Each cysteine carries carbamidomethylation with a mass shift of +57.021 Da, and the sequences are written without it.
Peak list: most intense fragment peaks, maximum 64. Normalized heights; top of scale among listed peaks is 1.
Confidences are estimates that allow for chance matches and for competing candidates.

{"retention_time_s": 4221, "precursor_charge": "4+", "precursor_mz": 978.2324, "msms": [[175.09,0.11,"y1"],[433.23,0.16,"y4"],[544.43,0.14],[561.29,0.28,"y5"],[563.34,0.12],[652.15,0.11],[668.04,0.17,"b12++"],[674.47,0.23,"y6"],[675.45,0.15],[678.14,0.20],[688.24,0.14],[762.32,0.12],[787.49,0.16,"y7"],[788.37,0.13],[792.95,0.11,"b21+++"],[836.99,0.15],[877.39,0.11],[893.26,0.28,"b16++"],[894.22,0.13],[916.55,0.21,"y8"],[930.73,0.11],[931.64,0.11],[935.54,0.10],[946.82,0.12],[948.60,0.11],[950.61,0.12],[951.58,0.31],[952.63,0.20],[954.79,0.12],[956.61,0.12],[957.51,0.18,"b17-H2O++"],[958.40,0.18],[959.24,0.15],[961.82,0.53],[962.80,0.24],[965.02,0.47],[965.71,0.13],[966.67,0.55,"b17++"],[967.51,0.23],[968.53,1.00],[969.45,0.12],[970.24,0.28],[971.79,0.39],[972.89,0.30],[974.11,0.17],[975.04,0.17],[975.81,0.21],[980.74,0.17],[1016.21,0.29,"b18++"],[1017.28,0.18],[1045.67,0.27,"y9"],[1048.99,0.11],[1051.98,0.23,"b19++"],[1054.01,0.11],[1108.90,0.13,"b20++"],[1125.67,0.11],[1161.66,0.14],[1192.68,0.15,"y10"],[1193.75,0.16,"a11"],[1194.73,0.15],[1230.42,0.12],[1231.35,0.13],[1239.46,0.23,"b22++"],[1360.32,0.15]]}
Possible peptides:
#1 KIELAVFHDAPIGYDDFVANCTIQFEELLQNGSR (confidence 0.99)
Modified residues: only the fixed ones
Matched intensity: 30%
Bond coverage: 16 of 33
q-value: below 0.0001
Protein: Protein kinase C epsilon type (Prkce, P16054)
Order taken from the database: K1-I12, G13-D16, I23-Q24, N31-S33

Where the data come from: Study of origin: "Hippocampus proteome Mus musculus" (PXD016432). Organism of origin: Mus musculus. The digesting enzyme was trypsin. Note that the data were acquired on Orbitrap Fusion ETD with HCD fragmentation. Fragment m/z values are accurate only to about 0.5.